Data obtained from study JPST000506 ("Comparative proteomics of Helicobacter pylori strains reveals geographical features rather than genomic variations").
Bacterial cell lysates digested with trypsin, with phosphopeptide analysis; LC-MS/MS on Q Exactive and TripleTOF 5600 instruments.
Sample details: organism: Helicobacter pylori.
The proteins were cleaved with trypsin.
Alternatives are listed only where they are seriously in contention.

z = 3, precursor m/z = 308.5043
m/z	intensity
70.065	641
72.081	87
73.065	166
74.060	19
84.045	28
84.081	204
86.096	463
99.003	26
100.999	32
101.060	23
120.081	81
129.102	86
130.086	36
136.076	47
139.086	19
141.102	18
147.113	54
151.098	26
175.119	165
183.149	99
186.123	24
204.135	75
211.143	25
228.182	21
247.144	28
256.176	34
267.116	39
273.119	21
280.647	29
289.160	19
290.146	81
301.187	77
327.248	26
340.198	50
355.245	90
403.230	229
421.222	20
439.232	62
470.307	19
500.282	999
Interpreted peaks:
147.113	y1 +K
74.060	y1 2+
204.135	y2 +G
301.187	y3 +P
151.098	y3 2+
439.232	b3 +KFY
129.102	y1-H2O
130.086	y1-NH3
186.123	y2-H2O
421.222	b3-H2O
70.065	imm(P)
84.081	imm(K-NH3)
120.081	imm(F)
136.076	imm(Y)
Top candidate: KFYPSPGK
Probability: 90%
Explained intensity: 34%
Backbone bonds with an ion: 4 of 7
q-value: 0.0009
Observed mass: 922.491 Da
Order taken from the database: K1-Y3, P4-S5